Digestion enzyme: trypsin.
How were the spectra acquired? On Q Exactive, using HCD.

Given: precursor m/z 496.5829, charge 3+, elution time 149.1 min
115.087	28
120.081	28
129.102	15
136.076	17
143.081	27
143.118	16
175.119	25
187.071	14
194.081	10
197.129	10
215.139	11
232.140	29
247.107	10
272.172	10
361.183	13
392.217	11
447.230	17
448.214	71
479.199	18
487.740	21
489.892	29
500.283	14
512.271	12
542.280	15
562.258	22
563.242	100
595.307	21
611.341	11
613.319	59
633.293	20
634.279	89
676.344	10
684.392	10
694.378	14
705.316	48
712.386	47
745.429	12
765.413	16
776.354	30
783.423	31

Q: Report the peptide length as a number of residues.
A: 15 residues.

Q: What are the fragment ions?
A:
  115.09 internal AA-CO
  143.08 internal AA
  175.12 y1
  187.07 internal AD
  197.13 internal LT-H2O
  215.14 internal LT
  232.14 y2
  361.18 y3
  448.21 y4
  512.27 internal PLTEA
  542.28 b5
  563.24 y5
  595.31 b6-H2O
  611.34 internal PLTEAV
  613.32 b6
  634.28 y6
  684.39 a7
  694.38 b7-H2O
  705.32 y7
  712.39 b7
  765.41 b8-H2O
  776.35 y8
  783.42 b8

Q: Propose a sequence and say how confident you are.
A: TPLTEAVAAADSQ[+0.9840]GR
Posterior probability: 0.95

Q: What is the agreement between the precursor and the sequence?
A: By calculation the m/z is 496.5827, which means an error of +0.3 ppm.